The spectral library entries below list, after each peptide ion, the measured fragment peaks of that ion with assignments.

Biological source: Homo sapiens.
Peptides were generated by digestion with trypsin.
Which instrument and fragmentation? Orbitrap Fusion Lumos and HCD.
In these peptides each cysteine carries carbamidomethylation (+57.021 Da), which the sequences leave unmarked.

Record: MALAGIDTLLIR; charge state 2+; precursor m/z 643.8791
moz 120.064, intensity 6
moz 120.081, intensity 36
moz 124.266, intensity 5
moz 129.102, intensity 9
moz 130.069, intensity 6
moz 131.418, intensity 6
moz 136.076, intensity 8
moz 149.845, intensity 7
moz 155.081, intensity 13
moz 155.173, intensity 6
moz 157.133, intensity 15, annotation internal AL-CO
moz 168.400, intensity 7
moz 171.112, intensity 6, annotation internal GI
moz 175.090, intensity 30, annotation a2
moz 175.119, intensity 20, annotation y1
moz 178.228, intensity 20
moz 185.127, intensity 10, annotation internal AL
moz 199.180, intensity 8
moz 203.085, intensity 65, annotation b2
moz 212.102, intensity 7
moz 227.102, intensity 13
moz 229.155, intensity 14
moz 233.164, intensity 9
moz 242.150, intensity 12, annotation internal LAG
moz 248.126, intensity 7
moz 288.204, intensity 7, annotation y2
moz 311.172, intensity 9
moz 315.747, intensity 8
moz 316.168, intensity 41, annotation b3
moz 365.147, intensity 10
moz 401.289, intensity 8, annotation y3
moz 467.429, intensity 8
moz 487.656, intensity 7
moz 490.224, intensity 7
moz 497.812, intensity 9
moz 615.420, intensity 19, annotation y5
moz 730.444, intensity 33, annotation y6
moz 770.392, intensity 19
moz 834.442, intensity 14
moz 843.531, intensity 21, annotation y7
moz 900.550, intensity 100, annotation y8
moz 971.587, intensity 65, annotation y9
moz 982.542, intensity 9
moz 1078.349, intensity 9
moz 1084.671, intensity 40, annotation y10
moz 1201.702, intensity 8
Confidence in the match: almost certain

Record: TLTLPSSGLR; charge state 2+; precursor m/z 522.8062
moz 101.071, intensity 2
moz 120.081, intensity 2
moz 129.102, intensity 1
moz 136.076, intensity 2
moz 143.081, intensity 6
moz 143.118, intensity 2
moz 147.113, intensity 1
moz 169.134, intensity 2
moz 171.076, intensity 12
moz 175.119, intensity 7, annotation y1
moz 187.144, intensity 58, annotation a2
moz 197.129, intensity 2, annotation b2-H2O
moz 211.144, intensity 1, annotation internal LP
moz 215.139, intensity 29, annotation b2
moz 227.103, intensity 1
moz 257.161, intensity 2
moz 272.160, intensity 1
moz 276.065, intensity 1
moz 284.125, intensity 1
moz 298.176, intensity 22, annotation b3-H2O
moz 300.063, intensity 1
moz 301.059, intensity 1
moz 308.674, intensity 15, annotation y6++
moz 316.187, intensity 17, annotation b3
moz 329.193, intensity 3
moz 339.238, intensity 1
moz 345.225, intensity 2, annotation y3
moz 347.101, intensity 1
moz 365.216, intensity 2, annotation y7++
moz 380.211, intensity 3
moz 380.713, intensity 10
moz 383.266, intensity 7
moz 411.260, intensity 7, annotation b4-H2O
moz 432.256, intensity 1, annotation y4
moz 436.735, intensity 11
moz 437.237, intensity 59
moz 442.228, intensity 1, annotation internal PSSGL
moz 442.277, intensity 2
moz 458.308, intensity 1
moz 465.747, intensity 2
moz 490.753, intensity 2
moz 504.293, intensity 2
moz 505.278, intensity 2
moz 505.375, intensity 3
moz 513.800, intensity 2, annotation precursor-H2O++
moz 519.288, intensity 3, annotation y5
moz 586.368, intensity 4
moz 589.344, intensity 1
moz 590.349, intensity 2
moz 598.331, intensity 2, annotation y6-H2O
moz 599.316, intensity 3, annotation y6-NH3
moz 616.341, intensity 100, annotation y6
moz 646.367, intensity 3
moz 647.370, intensity 4
moz 699.452, intensity 2
moz 729.426, intensity 16, annotation y7
moz 759.414, intensity 7
moz 760.417, intensity 18
moz 770.487, intensity 5
moz 830.473, intensity 61, annotation y8
moz 872.462, intensity 1
moz 873.464, intensity 10
moz 929.484, intensity 2
moz 930.487, intensity 11
Confidence in the match: almost certain

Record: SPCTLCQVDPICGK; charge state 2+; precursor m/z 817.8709
moz 147.113, intensity 5, annotation y1
moz 155.082, intensity 12
moz 157.097, intensity 12, annotation a2
moz 171.076, intensity 9
moz 175.119, intensity 6
moz 185.092, intensity 9, annotation b2
moz 204.134, intensity 19, annotation y2
moz 258.091, intensity 6, annotation internal PC
moz 268.129, intensity 8
moz 284.124, intensity 5
moz 337.151, intensity 8
moz 345.123, intensity 11, annotation b3
moz 355.161, intensity 9
moz 364.165, intensity 50, annotation y3
moz 371.175, intensity 6, annotation internal PIC
moz 411.727, intensity 6
moz 428.160, intensity 10, annotation b4-H2O
moz 446.170, intensity 16, annotation b4
moz 474.231, intensity 7
moz 483.219, intensity 5
moz 495.754, intensity 6
moz 496.762, intensity 10
moz 531.259, intensity 9, annotation a5
moz 541.244, intensity 14, annotation b5-H2O
moz 555.288, intensity 5
moz 559.254, intensity 15, annotation b5
moz 574.302, intensity 100, annotation y5
moz 611.279, intensity 7
moz 612.310, intensity 10
moz 628.379, intensity 6
moz 677.340, intensity 7
moz 689.329, intensity 32, annotation y6
moz 705.852, intensity 14
moz 717.331, intensity 5
moz 719.286, intensity 7, annotation b6
moz 762.376, intensity 31
moz 774.356, intensity 11, annotation y13++
moz 786.361, intensity 8
moz 788.397, intensity 22, annotation y7
moz 809.406, intensity 8
moz 809.908, intensity 11
moz 822.446, intensity 5
moz 847.344, intensity 8, annotation b7
moz 853.440, intensity 7
moz 899.431, intensity 8, annotation y8-NH3
moz 916.455, intensity 14, annotation y8
moz 921.971, intensity 13
moz 944.482, intensity 5
moz 946.412, intensity 11, annotation b8
moz 961.509, intensity 10
moz 990.499, intensity 23
moz 992.514, intensity 39
moz 1059.462, intensity 6, annotation y9-NH3
moz 1061.440, intensity 25, annotation b9
moz 1076.486, intensity 49, annotation y9
moz 1112.570, intensity 9
moz 1150.068, intensity 29
moz 1169.596, intensity 6
moz 1189.569, intensity 23, annotation y10
moz 1271.572, intensity 7, annotation b11
moz 1290.617, intensity 25, annotation y11
moz 1410.693, intensity 9
moz 1450.645, intensity 13, annotation y12
moz 1463.710, intensity 6
Confidence in the match: almost certain